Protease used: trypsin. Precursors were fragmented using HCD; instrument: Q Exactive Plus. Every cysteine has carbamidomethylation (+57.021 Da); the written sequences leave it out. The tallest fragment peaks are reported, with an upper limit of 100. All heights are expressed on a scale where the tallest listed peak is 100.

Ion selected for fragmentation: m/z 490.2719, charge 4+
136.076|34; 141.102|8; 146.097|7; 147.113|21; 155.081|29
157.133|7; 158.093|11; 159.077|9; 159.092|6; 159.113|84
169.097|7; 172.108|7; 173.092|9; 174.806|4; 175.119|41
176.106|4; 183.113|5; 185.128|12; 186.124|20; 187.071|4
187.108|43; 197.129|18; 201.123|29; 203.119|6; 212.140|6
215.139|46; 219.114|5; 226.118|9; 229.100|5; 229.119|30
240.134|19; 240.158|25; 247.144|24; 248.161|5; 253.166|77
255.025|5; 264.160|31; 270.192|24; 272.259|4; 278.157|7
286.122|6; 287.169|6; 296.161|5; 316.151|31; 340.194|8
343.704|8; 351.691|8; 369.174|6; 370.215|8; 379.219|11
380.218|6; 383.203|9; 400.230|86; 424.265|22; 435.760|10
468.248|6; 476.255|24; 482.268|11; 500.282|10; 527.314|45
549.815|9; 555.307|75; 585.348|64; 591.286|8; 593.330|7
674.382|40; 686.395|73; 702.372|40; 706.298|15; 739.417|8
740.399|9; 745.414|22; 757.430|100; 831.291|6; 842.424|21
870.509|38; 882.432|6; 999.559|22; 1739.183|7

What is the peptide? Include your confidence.
LRPGMFASVEIATGKPQR (99%)

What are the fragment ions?
- y7, 757.43
- y3, 400.23
- internal-SV-CO, 159.11
- b2-NH3, 253.17
- b5, 555.31
- y6, 686.40
- y5, 585.35
- a5, 527.31
- internal-SV, 187.11
- y1, 175.12
- b6, 702.37
- a6, 674.38
- y8, 870.51
- internal-SVE, 316.15
- internal-VE, 229.12
- internal-VE-CO, 201.12
- internal-PG, 155.08
- b2, 270.19
- b4, 424.27
- y9, 999.56
- b8-H2O, 842.42
- internal-GK, 186.12
- internal-IA, 185.13
- y1-NH3, 158.09
- y7^2, 379.22
- y8^2, 435.76
- y9^2, 500.28
- y3-NH3, 383.20
- y10^2, 549.82
- y7-NH3, 740.40
- internal-AT, 173.09
- internal-AS, 159.08
- internal-PQ, 226.12
- y6^2, 343.70
- b6^2, 351.69
- y7-H2O^2, 370.22
- y7-H2O, 739.42
- b5^2, 278.16
- y11^2, 593.33
- internal-SV-H2O, 169.10
- internal-IA-CO, 157.13
- internal-TGK, 287.17
- internal-PGM, 286.12
- internal-FA, 219.11